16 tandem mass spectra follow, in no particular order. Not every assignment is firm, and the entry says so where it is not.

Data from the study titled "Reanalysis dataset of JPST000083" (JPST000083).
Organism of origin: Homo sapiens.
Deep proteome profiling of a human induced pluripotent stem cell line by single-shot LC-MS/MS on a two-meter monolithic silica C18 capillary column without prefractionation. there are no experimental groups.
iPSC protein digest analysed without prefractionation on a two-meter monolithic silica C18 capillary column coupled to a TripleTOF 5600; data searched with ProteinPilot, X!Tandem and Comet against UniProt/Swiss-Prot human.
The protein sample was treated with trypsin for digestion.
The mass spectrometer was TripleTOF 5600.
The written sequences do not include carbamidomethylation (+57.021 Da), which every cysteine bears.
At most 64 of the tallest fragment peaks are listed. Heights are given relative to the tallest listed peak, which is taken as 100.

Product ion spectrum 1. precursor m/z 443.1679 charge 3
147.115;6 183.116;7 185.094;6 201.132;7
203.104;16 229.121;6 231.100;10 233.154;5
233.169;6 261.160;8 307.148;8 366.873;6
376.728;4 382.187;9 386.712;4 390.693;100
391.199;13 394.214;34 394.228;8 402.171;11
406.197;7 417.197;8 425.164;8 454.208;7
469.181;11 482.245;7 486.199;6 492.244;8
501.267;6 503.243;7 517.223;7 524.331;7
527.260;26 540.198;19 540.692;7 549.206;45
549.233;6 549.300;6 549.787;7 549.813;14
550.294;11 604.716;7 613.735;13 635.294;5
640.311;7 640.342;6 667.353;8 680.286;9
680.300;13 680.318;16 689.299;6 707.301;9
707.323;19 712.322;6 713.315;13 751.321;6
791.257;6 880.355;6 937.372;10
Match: TECGECHFCK, 0.99
Molecular formula: C52H78N16O19S3
Calculated mass: 1326.4791 Da
Share of listed intensity explained: 26%
Source protein: Lysine-specific demethylase 2B (KDM2B, Q8NHM5)
Protein's organism: Homo sapiens
Measured neutral mass: 1326.482 Da
Assigned peaks:
- 147.12: y1
- 203.10: a2
- 231.10: b2
- 307.15: y2
- 454.21: y3
- 469.18: y7++
- 540.20: y8-H2O++
- 540.69: y8-NH3++
- 549.21: y8++
- 604.72: y9-H2O++
- 613.74: y9++
- 751.32: y5
- 880.36: y6
- 937.37: y7

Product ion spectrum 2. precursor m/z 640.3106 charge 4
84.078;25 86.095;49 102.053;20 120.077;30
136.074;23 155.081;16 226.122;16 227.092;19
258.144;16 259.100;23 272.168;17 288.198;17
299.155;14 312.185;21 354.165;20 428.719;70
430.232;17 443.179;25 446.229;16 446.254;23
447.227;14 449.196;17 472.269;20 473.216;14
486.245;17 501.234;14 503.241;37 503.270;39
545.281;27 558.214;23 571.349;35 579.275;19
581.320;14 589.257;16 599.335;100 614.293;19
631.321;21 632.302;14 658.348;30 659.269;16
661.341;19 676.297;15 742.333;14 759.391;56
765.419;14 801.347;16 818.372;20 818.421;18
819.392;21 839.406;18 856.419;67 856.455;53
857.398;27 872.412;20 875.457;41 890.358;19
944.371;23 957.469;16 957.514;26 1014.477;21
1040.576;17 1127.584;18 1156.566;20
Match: KEELVPSEEDFQGITPGAQGPSSR, 0.90
Molecular formula: C109H172N30O41
Calculated mass: 2557.2296 Da
Share of listed intensity explained: 28%
Source protein: E3 ubiquitin-protein ligase BRE1B (RNF40, O75150)
Protein's organism: Homo sapiens
Measured neutral mass: 2557.213 Da
Assigned peaks:
- 86.10: immonium L/I
- 258.14: b2
- 428.72: y9++
- 446.23: y4
- 581.32: b5-H2O
- 599.34: b5
- 614.29: y6-NH3
- 631.32: y6
- 765.42: b7-H2O
- 839.41: y9-NH3
- 856.42: y9
- 957.47: y10
- 1127.58: y12

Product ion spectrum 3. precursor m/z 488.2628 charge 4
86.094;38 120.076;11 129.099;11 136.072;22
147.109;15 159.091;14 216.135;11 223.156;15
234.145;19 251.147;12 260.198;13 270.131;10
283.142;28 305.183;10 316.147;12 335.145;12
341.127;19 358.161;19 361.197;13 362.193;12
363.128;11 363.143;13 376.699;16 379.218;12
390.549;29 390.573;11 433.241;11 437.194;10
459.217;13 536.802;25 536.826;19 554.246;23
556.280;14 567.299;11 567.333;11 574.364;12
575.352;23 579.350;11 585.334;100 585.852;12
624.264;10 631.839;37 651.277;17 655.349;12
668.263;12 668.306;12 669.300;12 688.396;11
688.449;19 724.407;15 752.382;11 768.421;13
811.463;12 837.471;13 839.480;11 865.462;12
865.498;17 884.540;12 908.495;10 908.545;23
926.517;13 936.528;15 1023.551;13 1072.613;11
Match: YFWGNLPGMNRPVIASK, 0.90
Molecular formula: C91H136N24O22S
Calculated mass: 1948.9982 Da
Share of listed intensity explained: 32%
Source protein: DNA (cytosine-5)-methyltransferase 3B (DNMT3B, Q9UBC3)
Protein's organism: Homo sapiens
Measured neutral mass: 1949.022 Da
Assigned peaks:
- 86.09: immonium L/I
- 159.09: immonium W
- 216.14: y2-H2O
- 234.15: y2
- 283.14: a2
- 305.18: y3
- 390.55: y11+++
- 459.22: int(GMNR)
- 536.80: y10++
- 554.25: b4
- 585.33: y11++
- 884.54: y8
- 1072.61: y10

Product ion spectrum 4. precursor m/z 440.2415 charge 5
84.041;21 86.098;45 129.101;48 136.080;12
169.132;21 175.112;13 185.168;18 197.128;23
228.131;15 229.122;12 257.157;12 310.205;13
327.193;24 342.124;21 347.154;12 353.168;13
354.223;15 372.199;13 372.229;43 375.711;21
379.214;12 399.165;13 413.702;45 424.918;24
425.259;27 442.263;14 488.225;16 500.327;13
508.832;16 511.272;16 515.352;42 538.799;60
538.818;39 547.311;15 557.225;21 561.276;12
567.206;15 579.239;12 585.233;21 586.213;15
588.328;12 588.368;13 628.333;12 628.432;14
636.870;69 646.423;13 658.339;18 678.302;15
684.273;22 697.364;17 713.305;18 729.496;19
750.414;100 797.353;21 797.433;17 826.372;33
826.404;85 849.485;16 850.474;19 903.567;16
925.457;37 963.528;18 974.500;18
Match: LKPDEGGEVPVLNVSYKPQK, 0.90
Molecular formula: C99H161N25O31
Calculated mass: 2196.1790 Da
Share of listed intensity explained: 42%
Source protein: ATP-binding cassette sub-family E member 1 (ABCE1, P61221)
Protein's organism: Homo sapiens
Measured neutral mass: 2196.171 Da
Assigned peaks:
- 86.10: immonium L/I
- 129.10: y1-H2O
- 372.23: y3
- 375.71: y6++
- 413.70: b8++
- 424.92: y11+++
- 500.33: y4
- 538.82: y9++
- 636.87: y11++
- 697.36: b7
- 750.41: y6
- 826.40: b8
- 849.49: y7
- 925.46: b9
- 963.53: y8

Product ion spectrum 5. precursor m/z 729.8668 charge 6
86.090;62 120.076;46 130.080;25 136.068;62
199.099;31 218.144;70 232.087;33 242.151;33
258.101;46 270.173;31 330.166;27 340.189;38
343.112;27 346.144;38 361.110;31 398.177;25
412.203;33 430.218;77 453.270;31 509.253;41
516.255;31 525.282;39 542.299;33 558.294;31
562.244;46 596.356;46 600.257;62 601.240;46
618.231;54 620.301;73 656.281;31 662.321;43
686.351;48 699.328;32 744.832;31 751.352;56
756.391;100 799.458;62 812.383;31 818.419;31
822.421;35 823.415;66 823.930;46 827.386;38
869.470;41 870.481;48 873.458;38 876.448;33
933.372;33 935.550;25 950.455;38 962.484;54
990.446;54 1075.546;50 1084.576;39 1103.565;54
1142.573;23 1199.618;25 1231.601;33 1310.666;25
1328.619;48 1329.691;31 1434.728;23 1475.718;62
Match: RGPECVQYLQQEYLPSLQVAPEIIQEFCQALQQPDAK, 0.60
Measured neutral mass: 4373.157 Da
Assigned peaks:
- 558.29: y5
- 600.26: b5
- 686.35: y6
- 699.33: b6
- 827.39: b7
- 870.48: y8
- 950.46: y16-H2O++
- 990.45: b8
- 1231.60: b10
- 1434.73: y25-H2O++

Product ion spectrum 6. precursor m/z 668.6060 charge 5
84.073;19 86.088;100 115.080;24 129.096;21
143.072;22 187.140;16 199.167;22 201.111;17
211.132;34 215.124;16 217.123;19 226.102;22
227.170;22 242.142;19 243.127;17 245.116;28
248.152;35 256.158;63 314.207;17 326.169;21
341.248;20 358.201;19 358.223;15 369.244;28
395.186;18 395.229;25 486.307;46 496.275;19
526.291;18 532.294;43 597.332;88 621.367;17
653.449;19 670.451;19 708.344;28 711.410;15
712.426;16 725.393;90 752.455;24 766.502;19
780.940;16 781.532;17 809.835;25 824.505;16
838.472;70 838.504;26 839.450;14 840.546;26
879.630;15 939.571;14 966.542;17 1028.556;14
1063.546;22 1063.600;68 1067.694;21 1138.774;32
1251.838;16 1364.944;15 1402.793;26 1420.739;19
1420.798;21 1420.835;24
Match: AALLETLSLLLAKVGIALKPFLPQLQTTFTK, 0.90
Molecular formula: C159H268N36O41
Calculated mass: 3337.9993 Da
Share of listed intensity explained: 37%
Source protein: Stalled ribosome sensor GCN1 (GCN1, Q92616)
Protein's organism: Homo sapiens
Measured neutral mass: 3337.994 Da
Assigned peaks:
- 314.21: int(LSL)
- 369.24: b4
- 395.23: y3
- 486.31: int(LKPF)
- 496.28: y4
- 532.29: y9++
- 597.33: y5
- 708.34: y6-NH3
- 712.43: b7
- 725.39: y6
- 809.84: y22+++
- 838.47: y7
- 966.54: y8
- 1063.60: y9
- 1402.79: y12-H2O
- 1420.80: y12

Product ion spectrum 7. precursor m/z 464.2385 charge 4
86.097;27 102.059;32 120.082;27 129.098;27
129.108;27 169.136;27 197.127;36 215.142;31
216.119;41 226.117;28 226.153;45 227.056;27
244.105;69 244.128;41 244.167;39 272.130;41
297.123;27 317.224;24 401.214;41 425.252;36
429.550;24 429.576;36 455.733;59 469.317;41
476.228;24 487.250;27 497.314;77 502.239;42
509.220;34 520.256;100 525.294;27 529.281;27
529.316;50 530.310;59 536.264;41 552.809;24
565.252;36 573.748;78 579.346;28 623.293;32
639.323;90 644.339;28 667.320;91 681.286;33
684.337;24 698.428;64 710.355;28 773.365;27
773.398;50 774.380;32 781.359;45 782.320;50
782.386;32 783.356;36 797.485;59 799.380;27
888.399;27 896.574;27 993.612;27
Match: ELNNTCEPVVTQPKPK, 0.90
Molecular formula: C79H132N22O27S
Calculated mass: 1852.9353 Da
Share of listed intensity explained: 17%
Source protein: Heat shock protein 105 kDa (HSPH1, Q92598)
Protein's organism: Homo sapiens
Measured neutral mass: 1852.925 Da
Assigned peaks:
- 86.10: immonium L/I
- 215.14: a2
- 244.17: y2
- 469.32: y4
- 497.31: y9++
- 698.43: y6
- 797.49: y7
- 896.57: y8
- 993.61: y9

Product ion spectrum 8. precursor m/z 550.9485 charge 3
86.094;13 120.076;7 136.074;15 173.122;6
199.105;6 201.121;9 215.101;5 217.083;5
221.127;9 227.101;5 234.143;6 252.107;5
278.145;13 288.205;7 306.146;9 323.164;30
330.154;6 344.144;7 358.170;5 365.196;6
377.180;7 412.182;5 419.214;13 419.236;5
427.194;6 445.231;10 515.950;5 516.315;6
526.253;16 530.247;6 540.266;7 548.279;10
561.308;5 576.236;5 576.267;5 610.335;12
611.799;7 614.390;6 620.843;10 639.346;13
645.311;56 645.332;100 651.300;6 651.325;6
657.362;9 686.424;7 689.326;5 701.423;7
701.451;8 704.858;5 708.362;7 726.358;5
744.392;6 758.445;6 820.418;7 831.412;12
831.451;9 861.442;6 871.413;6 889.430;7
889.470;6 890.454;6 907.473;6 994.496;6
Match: VDELSLYSVPEGQSK, 0.99
Molecular formula: C72H115N17O27
Calculated mass: 1649.8148 Da
Share of listed intensity explained: 51%
Source protein: MICOS complex subunit MIC26 (APOO, Q9BUR5)
Protein's organism: Homo sapiens
Measured neutral mass: 1649.824 Da
Assigned peaks:
- 86.09: immonium L/I
- 136.07: immonium Y
- 201.12: int(LS)
- 215.10: b2
- 227.10: int(PE)
- 234.14: y2
- 323.16: y6++
- 344.14: b3
- 412.18: int(PEGQ)
- 526.25: b5-H2O
- 530.25: y5-H2O
- 639.35: b6-H2O
- 645.31: y6
- 645.33: y12-H2O++
- 744.39: y7
- 820.42: b7
- 831.41: y8
- 889.43: b8-H2O
- 994.50: y9

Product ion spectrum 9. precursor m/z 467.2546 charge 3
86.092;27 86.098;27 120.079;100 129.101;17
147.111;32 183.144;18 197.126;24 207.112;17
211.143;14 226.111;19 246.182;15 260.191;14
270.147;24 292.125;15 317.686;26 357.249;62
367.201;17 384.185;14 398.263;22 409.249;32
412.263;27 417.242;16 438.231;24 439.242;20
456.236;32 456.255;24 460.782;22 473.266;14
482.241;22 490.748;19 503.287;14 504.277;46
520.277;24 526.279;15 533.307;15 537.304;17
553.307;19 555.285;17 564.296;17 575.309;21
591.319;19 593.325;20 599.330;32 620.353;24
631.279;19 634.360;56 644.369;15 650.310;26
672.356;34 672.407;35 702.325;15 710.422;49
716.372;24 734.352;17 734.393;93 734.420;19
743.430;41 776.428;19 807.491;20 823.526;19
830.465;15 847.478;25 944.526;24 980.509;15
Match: TSVPAPLNSCLLK, 0.98
Molecular formula: C61H106N16O19S
Calculated mass: 1398.7541 Da
Share of listed intensity explained: 24%
Source protein: General transcription factor 3C polypeptide 4 (GTF3C4, Q9UKN8)
Protein's organism: Homo sapiens
Measured neutral mass: 1398.742 Da
Assigned peaks:
- 86.10: immonium L/I
- 147.11: y1
- 270.15: b3-H2O
- 367.20: b4-H2O
- 438.23: b5-H2O
- 456.26: b5
- 533.31: y4
- 553.31: b6
- 620.35: y5
- 716.37: y6-H2O
- 734.39: y6
- 830.47: y7-NH3
- 847.48: y7
- 944.53: y8

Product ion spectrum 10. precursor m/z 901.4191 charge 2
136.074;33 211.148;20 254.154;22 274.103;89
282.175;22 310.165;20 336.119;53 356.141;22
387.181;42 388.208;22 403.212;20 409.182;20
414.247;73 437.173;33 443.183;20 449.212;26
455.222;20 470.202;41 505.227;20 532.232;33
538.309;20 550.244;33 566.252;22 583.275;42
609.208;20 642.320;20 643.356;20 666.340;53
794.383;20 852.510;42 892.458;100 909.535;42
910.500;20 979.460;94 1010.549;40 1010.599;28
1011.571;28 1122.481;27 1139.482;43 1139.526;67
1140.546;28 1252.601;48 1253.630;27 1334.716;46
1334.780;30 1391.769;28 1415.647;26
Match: ITGDYLCSPEENIYK, 0.90
Molecular formula: C79H120N18O28S
Calculated mass: 1800.8240 Da
Share of listed intensity explained: 35%
Source protein: Protein unc-119 homolog A (UNC119, Q13432)
Protein's organism: Homo sapiens
Measured neutral mass: 1800.824 Da
Assigned peaks:
- 136.07: immonium Y
- 254.15: b3-H2O
- 356.14: int(PEE)
- 387.18: b4
- 532.23: b5-H2O
- 550.24: b5
- 666.34: y5
- 892.46: y7
- 979.46: y8
- 1122.48: y9-NH3
- 1139.48: y9
- 1252.60: y10
- 1415.65: y11

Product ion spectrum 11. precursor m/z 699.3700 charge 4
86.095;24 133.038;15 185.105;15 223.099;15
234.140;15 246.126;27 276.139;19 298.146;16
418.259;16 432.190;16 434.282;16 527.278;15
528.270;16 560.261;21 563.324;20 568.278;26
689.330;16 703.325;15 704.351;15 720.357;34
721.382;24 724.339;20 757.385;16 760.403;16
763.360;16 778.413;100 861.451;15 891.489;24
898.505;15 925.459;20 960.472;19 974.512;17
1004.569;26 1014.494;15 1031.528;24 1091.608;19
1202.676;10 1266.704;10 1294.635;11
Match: AVFQGLSQEALSACIQSLLGASESISK, 0.60
Measured neutral mass: 2793.451 Da
Assigned peaks:
- 704.35: y7-NH3
- 721.38: y7
- 891.49: y9
- 1004.57: y10
- 1014.49: b10-NH3
- 1031.53: b10
- 1091.61: y11

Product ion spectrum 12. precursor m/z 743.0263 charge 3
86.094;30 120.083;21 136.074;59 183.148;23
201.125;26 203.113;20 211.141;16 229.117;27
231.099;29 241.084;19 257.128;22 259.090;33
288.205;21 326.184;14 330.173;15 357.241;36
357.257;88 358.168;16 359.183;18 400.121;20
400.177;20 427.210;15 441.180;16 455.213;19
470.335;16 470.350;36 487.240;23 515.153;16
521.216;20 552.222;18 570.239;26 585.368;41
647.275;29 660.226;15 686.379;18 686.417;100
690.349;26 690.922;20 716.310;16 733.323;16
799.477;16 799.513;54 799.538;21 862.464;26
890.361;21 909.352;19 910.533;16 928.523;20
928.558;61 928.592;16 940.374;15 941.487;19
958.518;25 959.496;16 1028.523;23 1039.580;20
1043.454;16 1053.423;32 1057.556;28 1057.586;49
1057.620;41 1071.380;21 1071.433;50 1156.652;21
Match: MVQQCCTYVEEITDLPIK, 0.99
Molecular formula: C95H155N23O32S3
Calculated mass: 2226.0371 Da
Share of listed intensity explained: 37%
Source protein: 26S proteasome non-ATPase regulatory subunit 12 (PSMD12, O00232)
Protein's organism: Homo sapiens
Measured neutral mass: 2226.057 Da
Assigned peaks:
- 86.09: immonium L/I
- 136.07: immonium Y
- 357.26: y3
- 359.18: b3
- 470.34: y4
- 487.24: b4
- 585.37: y5
- 647.28: b5
- 686.42: y6
- 799.48: y7
- 910.53: y8-H2O
- 928.52: y8
- 1039.58: y9-H2O
- 1053.42: b8-H2O
- 1057.59: y9
- 1071.43: b8
- 1156.65: y10

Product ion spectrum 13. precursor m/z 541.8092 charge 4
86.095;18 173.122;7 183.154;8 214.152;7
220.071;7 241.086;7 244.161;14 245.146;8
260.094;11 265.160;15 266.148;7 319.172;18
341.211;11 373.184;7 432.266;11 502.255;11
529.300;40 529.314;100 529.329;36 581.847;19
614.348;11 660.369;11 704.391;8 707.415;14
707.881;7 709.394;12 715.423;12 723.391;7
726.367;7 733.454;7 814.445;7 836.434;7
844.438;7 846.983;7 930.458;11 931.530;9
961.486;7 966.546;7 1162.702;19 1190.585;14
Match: VPSALVTLHMLLCSIPLSGR, 0.60
Measured neutral mass: 2163.208 Da
Assigned peaks:
- 86.10: immonium L/I
- 265.16: y5++
- 266.15: b3-H2O
- 319.17: y3
- 529.31: y5
- 581.85: b11++
- 709.39: b13-H2O++

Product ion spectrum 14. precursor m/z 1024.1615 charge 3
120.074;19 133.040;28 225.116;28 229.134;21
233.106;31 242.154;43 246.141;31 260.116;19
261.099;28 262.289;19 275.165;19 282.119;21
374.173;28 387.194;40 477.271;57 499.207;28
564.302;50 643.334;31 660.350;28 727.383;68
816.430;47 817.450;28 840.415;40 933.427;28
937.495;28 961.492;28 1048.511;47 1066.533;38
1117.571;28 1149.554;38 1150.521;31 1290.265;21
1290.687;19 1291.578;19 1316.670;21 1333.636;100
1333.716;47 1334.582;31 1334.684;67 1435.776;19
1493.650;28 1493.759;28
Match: LQAVMCIISTIMESCPSTSSFYSSATAK, 0.90
Molecular formula: C130H212N32O45S4
Calculated mass: 3069.4167 Da
Share of listed intensity explained: 31%
Source protein: E3 ubiquitin-protein ligase HUWE1 (HUWE1, Q7Z6Z7)
Protein's organism: Homo sapiens
Measured neutral mass: 3069.463 Da
Assigned peaks:
- 242.15: b2
- 477.27: y5
- 564.30: y6
- 816.43: b7
- 1048.51: y10
- 1117.57: b10
- 1149.55: y11
- 1333.64: y13
- 1493.65: y14

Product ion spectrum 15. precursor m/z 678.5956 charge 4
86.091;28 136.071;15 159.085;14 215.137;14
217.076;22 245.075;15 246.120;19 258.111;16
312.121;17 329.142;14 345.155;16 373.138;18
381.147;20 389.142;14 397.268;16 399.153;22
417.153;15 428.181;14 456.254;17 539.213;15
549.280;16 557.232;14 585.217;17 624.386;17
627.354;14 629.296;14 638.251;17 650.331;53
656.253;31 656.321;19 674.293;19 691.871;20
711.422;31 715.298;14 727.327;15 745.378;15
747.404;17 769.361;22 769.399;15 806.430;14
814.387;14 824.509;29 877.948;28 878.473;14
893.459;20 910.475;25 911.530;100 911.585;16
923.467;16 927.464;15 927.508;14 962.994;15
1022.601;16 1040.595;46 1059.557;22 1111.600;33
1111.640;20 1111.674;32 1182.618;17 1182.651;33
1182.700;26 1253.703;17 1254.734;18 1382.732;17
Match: (ac)-ATDSWALAVDEQEAAAESLSNLHLK, 0.90
Molecular formula: C117H183N31O43
Calculated mass: 2710.3086 Da
Share of listed intensity explained: 41%
Source protein: ATP-dependent RNA helicase DDX19B (DDX19B, Q9UMR2)
Protein's organism: Homo sapiens
Measured neutral mass: 2710.353 Da
Assigned peaks:
- 312.12: b3-H2O
- 345.16: int(SWA)
- 373.14: int(DEQ)
- 399.15: b4-H2O
- 624.39: y5
- 627.35: y12++
- 674.29: b6
- 691.87: y13++
- 711.42: y6
- 769.36: b7-H2O
- 824.51: y7
- 877.95: y16++
- 911.53: y8
- 927.46: y17++
- 962.99: y18++
- 1040.60: y9
- 1111.60: y10
- 1182.62: y22-H2O++
- 1182.65: y11
- 1253.70: y12
- 1382.73: y13

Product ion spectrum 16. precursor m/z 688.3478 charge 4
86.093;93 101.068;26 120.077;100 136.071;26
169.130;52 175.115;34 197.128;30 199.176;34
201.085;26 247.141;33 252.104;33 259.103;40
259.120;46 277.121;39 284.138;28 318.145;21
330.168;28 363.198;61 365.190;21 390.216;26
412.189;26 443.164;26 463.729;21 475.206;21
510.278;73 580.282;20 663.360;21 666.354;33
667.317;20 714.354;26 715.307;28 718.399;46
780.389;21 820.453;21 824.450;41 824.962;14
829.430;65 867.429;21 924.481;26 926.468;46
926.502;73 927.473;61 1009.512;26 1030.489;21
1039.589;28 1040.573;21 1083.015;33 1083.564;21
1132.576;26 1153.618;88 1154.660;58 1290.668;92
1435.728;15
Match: (ac)-SFIPVAEDSDFPIHNLPYGVFSTR, 0.90
Molecular formula: C128H184N30O38
Calculated mass: 2749.3388 Da
Share of listed intensity explained: 33%
Source protein: Fumarylacetoacetase (FAH, P16930)
Protein's organism: Homo sapiens
Measured neutral mass: 2749.362 Da
Assigned peaks:
- 259.10: b2-H2O
- 277.12: b2
- 318.15: int(PYG)
- 363.20: y3
- 510.28: y4
- 666.35: y6
- 824.45: y14++
- 829.43: y7
- 926.47: y8
- 1083.02: y19++
- 1132.58: y20++
- 1153.62: y10
- 1290.67: y11